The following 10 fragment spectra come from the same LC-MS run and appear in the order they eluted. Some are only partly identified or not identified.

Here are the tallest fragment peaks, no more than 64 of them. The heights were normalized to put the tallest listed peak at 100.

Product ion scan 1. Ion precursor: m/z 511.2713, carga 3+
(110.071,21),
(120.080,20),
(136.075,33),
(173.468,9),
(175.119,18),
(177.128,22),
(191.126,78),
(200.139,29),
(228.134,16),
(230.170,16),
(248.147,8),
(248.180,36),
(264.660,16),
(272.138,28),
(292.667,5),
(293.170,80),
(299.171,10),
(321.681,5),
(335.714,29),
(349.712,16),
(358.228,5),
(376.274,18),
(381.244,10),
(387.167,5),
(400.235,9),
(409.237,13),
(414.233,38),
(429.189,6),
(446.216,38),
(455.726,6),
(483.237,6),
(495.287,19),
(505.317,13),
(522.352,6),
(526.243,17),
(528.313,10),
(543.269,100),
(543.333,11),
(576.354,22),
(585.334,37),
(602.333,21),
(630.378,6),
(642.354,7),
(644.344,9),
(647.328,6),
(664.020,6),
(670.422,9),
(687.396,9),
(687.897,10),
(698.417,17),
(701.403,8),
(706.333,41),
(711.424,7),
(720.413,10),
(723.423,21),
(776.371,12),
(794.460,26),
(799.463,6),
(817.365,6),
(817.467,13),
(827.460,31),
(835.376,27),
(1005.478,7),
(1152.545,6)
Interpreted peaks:
175.119 → y1 +R
647.328 → y5
776.371 → y6 +E
358.228 → b2 +[TMT6plex]-GA
495.287 → b3 +H
248.147 → b3^2
642.354 → b4 +F
321.681 → b4^2
110.071 → immonium H
120.080 → immonium F
230.170 → whole tag
Putative peptide: [TMT6plex]-GAHFIELC[Carbamidomethyl]AQR selected as M+1 (confidence 55%)

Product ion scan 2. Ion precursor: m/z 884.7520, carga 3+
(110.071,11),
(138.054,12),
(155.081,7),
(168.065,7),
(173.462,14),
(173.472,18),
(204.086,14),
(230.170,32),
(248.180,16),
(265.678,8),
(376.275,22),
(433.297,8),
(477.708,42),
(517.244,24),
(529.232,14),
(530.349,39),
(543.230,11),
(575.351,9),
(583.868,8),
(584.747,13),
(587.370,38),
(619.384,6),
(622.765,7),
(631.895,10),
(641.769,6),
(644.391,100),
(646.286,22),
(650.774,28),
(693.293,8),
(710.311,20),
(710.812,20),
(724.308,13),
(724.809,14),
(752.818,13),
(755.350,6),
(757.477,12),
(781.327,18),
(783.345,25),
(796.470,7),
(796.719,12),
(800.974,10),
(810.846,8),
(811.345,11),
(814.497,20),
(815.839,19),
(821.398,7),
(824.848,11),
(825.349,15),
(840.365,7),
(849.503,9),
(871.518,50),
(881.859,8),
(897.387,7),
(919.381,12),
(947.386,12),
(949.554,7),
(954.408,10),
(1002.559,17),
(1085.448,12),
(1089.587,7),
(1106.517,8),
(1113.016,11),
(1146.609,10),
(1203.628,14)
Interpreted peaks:
376.275 → y1 +K[TMT6plex]
433.297 → y2 +G
530.349 → y3 +P
265.678 → y3^2
587.370 → y4 +G
644.391 → y5 +G
757.477 → y6 +I
814.497 → y7 +G
871.518 → y8 +G
1002.559 → y9 +M
1089.587 → y10 +S
1146.609 → y11 +G
1203.628 → y12 +G
517.244 → b3 +[TMT6plex]-GDD
646.286 → b4 +E
783.345 → b5 +H
840.365 → b6 +G
897.387 → b7 +G
954.408 → b8 +G
477.708 → b8^2
1085.448 → b9 +M
543.230 → b9^2
650.774 → b12^2 +TGG
724.308 → b13^2 +F
752.818 → b14^2 +G
781.327 → b15^2 +G
824.848 → b16^2 +S
947.386 → b19^2 +MGG
584.747 → b10-H2O^2
641.769 → b12-H2O^2
815.839 → b16-H2O^2
755.350 → a5
155.081 → internal GP
110.071 → immonium H
230.170 → whole tag
724.809 → b13^2 M+1
825.349 → b16^2 M+1
Putative peptide: [TMT6plex]-GDDEHGGGMTGGFGGSMGGIGGPGK[TMT6plex] selected as M+2 (confidence 99%)
Matched intensity: 71% | Order taken from the database: G1-D3, T10-G12

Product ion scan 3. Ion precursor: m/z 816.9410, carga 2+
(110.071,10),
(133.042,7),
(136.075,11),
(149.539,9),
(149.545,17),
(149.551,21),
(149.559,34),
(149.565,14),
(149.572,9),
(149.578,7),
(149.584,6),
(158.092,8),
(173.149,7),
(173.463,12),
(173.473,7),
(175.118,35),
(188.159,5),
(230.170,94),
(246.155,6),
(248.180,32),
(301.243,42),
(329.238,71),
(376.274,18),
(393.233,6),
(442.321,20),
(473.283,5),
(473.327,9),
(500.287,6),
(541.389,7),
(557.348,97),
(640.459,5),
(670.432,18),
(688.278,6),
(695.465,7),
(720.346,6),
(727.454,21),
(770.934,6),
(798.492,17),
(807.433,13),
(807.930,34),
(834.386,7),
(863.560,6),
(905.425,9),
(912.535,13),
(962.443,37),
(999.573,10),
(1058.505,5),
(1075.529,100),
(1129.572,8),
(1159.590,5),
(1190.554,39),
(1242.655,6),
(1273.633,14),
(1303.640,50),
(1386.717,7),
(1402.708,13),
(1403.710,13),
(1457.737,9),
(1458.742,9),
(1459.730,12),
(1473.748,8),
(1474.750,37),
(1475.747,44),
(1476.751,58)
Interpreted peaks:
175.118 → y1 +R
246.155 → y2 +A
473.283 → y4 +NI
720.346 → y6 +SC[Carbamidomethyl]
834.386 → y7 +N
905.425 → y8 +A
962.443 → y9 +G
1075.529 → y10 +L
1190.554 → y11 +D
1303.640 → y12 +L
329.238 → b1 +[TMT6plex]-V
442.321 → b2 +L
557.348 → b3 +D
670.432 → b4 +L
727.454 → b5 +G
798.492 → b6 +A
912.535 → b7 +N
999.573 → b8 +S
1159.590 → b9 +C[Carbamidomethyl]
1273.633 → b10 +N
1386.717 → b11 +I
158.092 → y1-NH3
1058.505 → y10-NH3
301.243 → a1
807.433 → parent-H2O^2
807.930 → parent-NH3^2
133.042 → immonium C(cam)
230.170 → whole tag
Putative peptide: [TMT6plex]-VLDLGANSC[Carbamidomethyl]NIAR selected as M+1 (confidence 99%)
Matched intensity: 62% | Order taken from the database: none

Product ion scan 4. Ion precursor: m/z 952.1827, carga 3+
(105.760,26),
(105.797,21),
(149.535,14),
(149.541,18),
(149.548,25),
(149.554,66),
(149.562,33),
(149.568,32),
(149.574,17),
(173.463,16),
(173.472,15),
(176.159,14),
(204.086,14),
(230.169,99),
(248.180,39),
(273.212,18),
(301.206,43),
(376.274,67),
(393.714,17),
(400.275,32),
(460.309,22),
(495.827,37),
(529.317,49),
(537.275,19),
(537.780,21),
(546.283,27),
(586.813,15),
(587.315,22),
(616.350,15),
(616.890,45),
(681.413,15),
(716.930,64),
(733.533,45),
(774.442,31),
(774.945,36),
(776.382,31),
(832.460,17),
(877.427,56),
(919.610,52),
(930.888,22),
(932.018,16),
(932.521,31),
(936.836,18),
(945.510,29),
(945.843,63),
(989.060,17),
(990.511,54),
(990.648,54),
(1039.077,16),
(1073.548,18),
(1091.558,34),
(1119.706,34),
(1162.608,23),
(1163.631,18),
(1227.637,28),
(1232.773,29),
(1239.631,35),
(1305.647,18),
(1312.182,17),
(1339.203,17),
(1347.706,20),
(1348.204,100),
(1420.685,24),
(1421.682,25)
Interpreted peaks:
376.274 → y1 +K[TMT6plex]
733.533 → y2 +K[TMT6plex]
919.610 → y3 +W
460.309 → y3^2
990.648 → y4 +A
495.827 → y4^2
1232.773 → y6 +LE
616.890 → y6^2
681.413 → y7^2 +E
716.930 → y8^2 +A
774.442 → y9^2 +D
932.018 → y12^2 +TVD
1039.077 → y14^2 +TL
1162.608 → y16^2 +SC[Carbamidomethyl]
301.206 → b1 +[TMT6plex]-A
400.275 → b2 +V
529.317 → b3 +E
616.350 → b4 +S
776.382 → b5 +C[Carbamidomethyl]
877.427 → b6 +T
990.511 → b7 +L
1091.558 → b8 +T
1305.647 → b10 +VD
1420.685 → b11 +D
1073.548 → b8-H2O
273.212 → a1
945.510 → parent-H2O^3
945.843 → parent-NH3^3
230.169 → whole tag
774.945 → y9^2 M+1
932.521 → y12^2 M+1
1421.682 → b11 M+1
Putative peptide: [TMT6plex]-AVESC[Carbamidomethyl]TLTVDDAELEAWK[TMT6plex]K[TMT6plex] selected as M+2 (confidence 99%)
Matched intensity: 59% | Order taken from the database: V9-D10, L14-E15

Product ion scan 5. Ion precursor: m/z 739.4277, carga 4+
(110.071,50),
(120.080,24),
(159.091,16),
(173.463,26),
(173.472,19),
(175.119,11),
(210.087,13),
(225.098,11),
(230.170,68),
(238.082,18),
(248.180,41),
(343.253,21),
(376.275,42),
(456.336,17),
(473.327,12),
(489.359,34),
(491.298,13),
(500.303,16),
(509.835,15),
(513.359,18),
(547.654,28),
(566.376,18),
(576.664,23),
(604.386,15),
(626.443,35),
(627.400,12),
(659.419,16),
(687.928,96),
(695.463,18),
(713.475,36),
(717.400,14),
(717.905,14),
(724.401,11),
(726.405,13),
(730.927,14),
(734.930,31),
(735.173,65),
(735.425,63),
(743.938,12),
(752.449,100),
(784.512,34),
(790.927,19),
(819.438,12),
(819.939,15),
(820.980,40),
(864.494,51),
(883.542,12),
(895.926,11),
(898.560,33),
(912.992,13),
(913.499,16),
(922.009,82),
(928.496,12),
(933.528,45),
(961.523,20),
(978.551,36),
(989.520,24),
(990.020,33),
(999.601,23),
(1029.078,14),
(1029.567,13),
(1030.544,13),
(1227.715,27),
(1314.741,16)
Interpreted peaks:
376.275 → y1 +K[TMT6plex]
489.359 → y2 +I
509.835 → y4^2 +K[TMT6plex]D[Carbamidomethyl]
566.376 → y5^2 +I
659.419 → y6^2 +W
687.928 → y7^2 +G
752.449 → y8^2 +E
820.980 → y9^2 +H
547.654 → y9^3
864.494 → y10^2 +S
576.664 → y10^3
922.009 → y11^2 +D
978.551 → y12^2 +L
1029.078 → y13^2 +T
724.401 → y14^3 +N
343.253 → b1 +[TMT6plex]-L
456.336 → b2 +I
513.359 → b3 +G
626.443 → b4 +L
713.475 → b5 +S
784.512 → b6 +A
898.560 → b7 +N
999.601 → b8 +T
1227.715 → b10 +LD
1314.741 → b11 +S
726.405 → b12^2 +H
790.927 → b13^2 +E
819.438 → b14^2 +G
743.938 → y8-NH3^2
913.499 → y11-NH3^2
695.463 → b5-H2O
717.400 → b12-H2O^2
734.930 → parent-H2O^4
735.173 → parent-NH3^4
225.098 → internal SH
110.071 → immonium H
159.091 → immonium W
230.170 → whole tag
717.905 → b12-H2O^2 M+1
735.425 → parent-NH3^4 M+1
819.939 → b14^2 M+1
Putative peptide: [TMT6plex]-LIGLSANTLDSHEGWIK[TMT6plex]D[Carbamidomethyl]IK[TMT6plex] (confidence 70%)

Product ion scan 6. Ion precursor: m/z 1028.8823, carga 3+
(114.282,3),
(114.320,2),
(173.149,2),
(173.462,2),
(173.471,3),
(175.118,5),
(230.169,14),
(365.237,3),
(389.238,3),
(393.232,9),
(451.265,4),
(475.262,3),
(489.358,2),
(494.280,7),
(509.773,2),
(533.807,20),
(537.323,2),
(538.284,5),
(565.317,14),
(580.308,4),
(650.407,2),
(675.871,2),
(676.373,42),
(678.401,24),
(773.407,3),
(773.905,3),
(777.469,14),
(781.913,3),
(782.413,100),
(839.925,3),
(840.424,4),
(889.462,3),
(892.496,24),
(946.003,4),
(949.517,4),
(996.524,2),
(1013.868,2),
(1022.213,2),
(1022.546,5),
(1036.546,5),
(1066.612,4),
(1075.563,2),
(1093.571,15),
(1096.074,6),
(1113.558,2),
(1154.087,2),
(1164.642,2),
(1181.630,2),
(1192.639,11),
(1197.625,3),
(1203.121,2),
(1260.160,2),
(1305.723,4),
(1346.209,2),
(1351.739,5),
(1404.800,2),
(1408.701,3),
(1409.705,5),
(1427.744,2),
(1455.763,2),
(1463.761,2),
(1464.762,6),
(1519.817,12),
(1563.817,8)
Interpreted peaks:
175.118 → y1 +R
451.265 → y3 +LY
580.308 → y4 +E
1066.612 → y6 +K[TMT6plex]E
533.807 → y6^2
1181.630 → y7 +D
1351.739 → y9 +GI
676.373 → y9^2
1563.817 → y11 +PN[Deamidated]
782.413 → y11^2
839.925 → y12^2 +D
889.462 → y13^2 +V
946.003 → y14^2 +L
1096.074 → y18^2
1203.121 → y20^2 +VD
393.232 → b1 +[TMT6plex]-Y
494.280 → b2 +T
565.317 → b3 +A
678.401 → b4 +I
777.469 → b5 +V
892.496 → b6 +D
949.517 → b7 +G
1036.546 → b8 +S
1093.571 → b9 +G
1192.639 → b10 +V
1305.723 → b11 +L
1404.800 → b12 +V
1519.817 → b13 +D
773.407 → y11-H2O^2
773.905 → y11-NH3^2
1075.563 → b9-H2O
365.237 → a1
537.323 → a3
650.407 → a4
1164.642 → a10
1022.213 → parent-H2O^3
1022.546 → parent-NH3^3
230.169 → whole tag
840.424 → y12^2 M+1
Putative peptide: [TMT6plex]-YTAIVDGSGVLVDPN[Deamidated]GIDK[TMT6plex]EELYR selected as M+2 (confidence 90%)
Matched intensity: 86% | Order taken from the database: P14-N15, G16-I17, K19-E20, L22-Y23

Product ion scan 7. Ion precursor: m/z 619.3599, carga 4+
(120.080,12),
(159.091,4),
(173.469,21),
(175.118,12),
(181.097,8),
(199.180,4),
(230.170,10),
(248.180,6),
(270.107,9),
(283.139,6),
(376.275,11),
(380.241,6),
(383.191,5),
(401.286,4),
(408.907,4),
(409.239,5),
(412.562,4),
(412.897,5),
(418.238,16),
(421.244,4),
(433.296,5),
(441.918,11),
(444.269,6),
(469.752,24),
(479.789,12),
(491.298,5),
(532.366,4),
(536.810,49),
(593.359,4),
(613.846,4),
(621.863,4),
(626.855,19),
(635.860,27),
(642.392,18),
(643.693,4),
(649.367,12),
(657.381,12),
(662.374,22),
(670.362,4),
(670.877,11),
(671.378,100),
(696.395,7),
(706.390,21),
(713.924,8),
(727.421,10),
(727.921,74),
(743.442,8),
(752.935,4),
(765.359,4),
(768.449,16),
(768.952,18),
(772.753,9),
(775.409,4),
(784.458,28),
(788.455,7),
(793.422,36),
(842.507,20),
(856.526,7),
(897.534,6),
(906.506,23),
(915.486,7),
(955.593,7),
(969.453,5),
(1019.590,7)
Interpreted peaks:
175.118 → y1 +R
401.286 → y3 +LL
649.367 → y5 +TM[Oxidation]
706.390 → y6 +G
793.422 → y7 +S
906.506 → y8 +L
1019.590 → y9 +L
915.486 → y17^2
380.241 → b3^2 +[TMT6plex]-GK[TMT6plex]D
444.269 → b4^2 +Q
479.789 → b5^2 +A
536.810 → b6^2 +N
635.860 → b8^2 +PT
671.378 → b9^2 +A
727.921 → b10^2 +L
784.458 → b11^2 +L
642.392 → y6-CH4SO
775.409 → y7-H2O
842.507 → y8-CH4SO
955.593 → y9-CH4SO
593.359 → y11-H2O^2
626.855 → b8-H2O^2
662.374 → b9-H2O^2
283.139 → internal ANP
230.170 → whole tag
Putative peptide: [TMT6plex]-GK[TMT6plex]DQANPTALLLSGTM[Oxidation]LLR selected as M+1 (confidence 99%)
Matched intensity: 63% | Order taken from the database: G1-K2, P7-T8, T15-M16

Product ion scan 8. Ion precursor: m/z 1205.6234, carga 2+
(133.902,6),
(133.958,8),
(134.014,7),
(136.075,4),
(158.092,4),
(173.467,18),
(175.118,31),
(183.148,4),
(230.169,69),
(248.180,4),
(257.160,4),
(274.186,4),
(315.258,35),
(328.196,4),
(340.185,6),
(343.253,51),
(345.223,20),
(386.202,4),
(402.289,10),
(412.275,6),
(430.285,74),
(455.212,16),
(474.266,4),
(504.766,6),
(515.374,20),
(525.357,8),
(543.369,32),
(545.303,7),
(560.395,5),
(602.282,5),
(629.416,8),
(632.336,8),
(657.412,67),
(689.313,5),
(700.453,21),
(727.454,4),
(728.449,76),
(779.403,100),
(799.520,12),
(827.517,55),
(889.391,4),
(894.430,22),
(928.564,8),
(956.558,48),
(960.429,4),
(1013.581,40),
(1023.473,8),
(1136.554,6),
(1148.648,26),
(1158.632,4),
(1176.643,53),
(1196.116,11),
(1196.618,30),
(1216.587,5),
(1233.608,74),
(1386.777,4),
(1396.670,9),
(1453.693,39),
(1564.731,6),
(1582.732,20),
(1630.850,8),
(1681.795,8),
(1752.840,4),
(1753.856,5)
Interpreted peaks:
175.118 → y1 +R
274.186 → y2 +V
345.223 → y3 +A
474.266 → y4 +E
545.303 → y5 +A
632.336 → y6 +S
779.403 → y7 +F
894.430 → y8 +D
1023.473 → y9 +E
1136.554 → y10 +L
1233.608 → y11 +P
1396.670 → y12 +Y
1453.693 → y13 +G
1582.732 → y14 +E
1681.795 → y15 +V
1752.840 → y16 +A
343.253 → b1 +[TMT6plex]-L
430.285 → b2 +S
543.369 → b3 +I
657.412 → b4 +N
728.449 → b5 +A
827.517 → b6 +V
956.558 → b7 +E
1013.581 → b8 +G
1176.643 → b9 +Y
1386.777 → b11 +PL
1630.850 → b13 +ED
158.092 → y1-NH3
257.160 → y2-NH3
328.196 → y3-NH3
1216.587 → y11-NH3
1564.731 → y14-H2O
412.275 → b2-H2O
525.357 → b3-H2O
1158.632 → b9-H2O
315.258 → a1
402.289 → a2
515.374 → a3
629.416 → a4
700.453 → a5
799.520 → a6
928.564 → a7
1148.648 → a9
1196.116 → parent-H2O^2
1196.618 → parent-NH3^2
340.185 → internal PLE
386.202 → internal SINA
455.212 → internal PLED
602.282 → internal PLEDF
689.313 → internal PLEDFS
136.075 → immonium Y
230.169 → whole tag
1753.856 → y16 M+1
Putative peptide: [TMT6plex]-LSINAVEGYPLEDFSAEAVR selected as M+1 (confidence 99%)
Matched intensity: 95% | Order taken from the database: none

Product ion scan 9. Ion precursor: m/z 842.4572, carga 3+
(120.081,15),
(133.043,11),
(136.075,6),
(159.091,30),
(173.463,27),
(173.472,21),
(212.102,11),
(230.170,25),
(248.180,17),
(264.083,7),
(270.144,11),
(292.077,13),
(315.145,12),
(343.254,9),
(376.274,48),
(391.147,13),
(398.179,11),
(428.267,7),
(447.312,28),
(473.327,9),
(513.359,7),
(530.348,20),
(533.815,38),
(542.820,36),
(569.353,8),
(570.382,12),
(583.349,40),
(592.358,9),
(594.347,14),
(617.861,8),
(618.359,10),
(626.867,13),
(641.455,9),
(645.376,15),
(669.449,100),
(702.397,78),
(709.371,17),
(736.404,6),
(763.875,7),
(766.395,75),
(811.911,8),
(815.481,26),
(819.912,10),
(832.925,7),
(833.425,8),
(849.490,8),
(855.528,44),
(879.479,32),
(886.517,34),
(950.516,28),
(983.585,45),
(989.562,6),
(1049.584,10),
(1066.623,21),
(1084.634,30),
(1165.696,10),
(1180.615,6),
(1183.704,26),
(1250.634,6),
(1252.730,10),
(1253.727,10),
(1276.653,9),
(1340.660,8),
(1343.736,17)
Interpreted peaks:
376.274 → y1 +K[TMT6plex]
447.312 → y2 +A
594.347 → y3 +M[Oxidation]
709.371 → y4 +D
766.395 → y5 +G
879.479 → y6 +L
950.516 → y7 +A
1049.584 → y8 +V
1180.615 → y9 +M
1340.660 → y10 +C[Carbamidomethyl]
343.254 → b1 +[TMT6plex]-I
513.359 → b3 +GL
570.382 → b4 +G
669.449 → b5 +V
855.528 → b6 +W
983.585 → b7 +Q
1084.634 → b8 +T
1183.704 → b9 +V
1343.736 → b10 +C[Carbamidomethyl]
530.348 → y3-CH4SO
645.376 → y4-CH4SO
702.397 → y5-CH4SO
815.481 → y6-CH4SO
886.517 → y7-CH4SO
1276.653 → y10-CH4SO
1066.623 → b8-H2O
1165.696 → b9-H2O
641.455 → a5
264.083 → internal C[Carbamidomethyl]M-CO
292.077 → internal C[Carbamidomethyl]M
315.145 → internal WQ
391.147 → internal VC[Carbamidomethyl]M
133.043 → immonium C(cam)
159.091 → immonium W
230.170 → whole tag
Putative peptide: [TMT6plex]-IGLGVWQTVC[Carbamidomethyl]MVALGDM[Oxidation]AK[TMT6plex] selected as M+2 (confidence 99%)
Matched intensity: 70% | Order taken from the database: G2-L3

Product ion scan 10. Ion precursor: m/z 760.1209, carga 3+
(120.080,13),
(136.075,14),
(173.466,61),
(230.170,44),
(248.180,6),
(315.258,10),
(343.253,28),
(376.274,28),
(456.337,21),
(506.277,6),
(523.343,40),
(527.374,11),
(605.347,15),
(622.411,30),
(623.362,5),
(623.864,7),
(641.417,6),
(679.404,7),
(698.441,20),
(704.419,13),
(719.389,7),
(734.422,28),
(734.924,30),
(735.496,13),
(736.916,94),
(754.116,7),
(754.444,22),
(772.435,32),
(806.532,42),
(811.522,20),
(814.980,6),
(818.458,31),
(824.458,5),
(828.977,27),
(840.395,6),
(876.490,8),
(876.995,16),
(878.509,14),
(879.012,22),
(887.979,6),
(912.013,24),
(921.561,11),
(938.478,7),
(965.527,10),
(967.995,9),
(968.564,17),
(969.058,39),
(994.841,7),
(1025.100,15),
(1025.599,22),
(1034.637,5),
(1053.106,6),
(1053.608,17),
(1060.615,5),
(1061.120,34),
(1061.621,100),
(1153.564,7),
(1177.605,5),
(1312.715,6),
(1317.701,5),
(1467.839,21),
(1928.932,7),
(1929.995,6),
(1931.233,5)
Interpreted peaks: none made
Putative peptide: none found

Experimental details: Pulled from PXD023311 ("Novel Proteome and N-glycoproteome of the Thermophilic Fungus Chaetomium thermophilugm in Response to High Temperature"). The sample was sourced from Thermochaetoides thermophila. Proteins were proteolysed with trypsin. Mass spectrometer: Q Exactive Plus. Fragmentation method: HCD.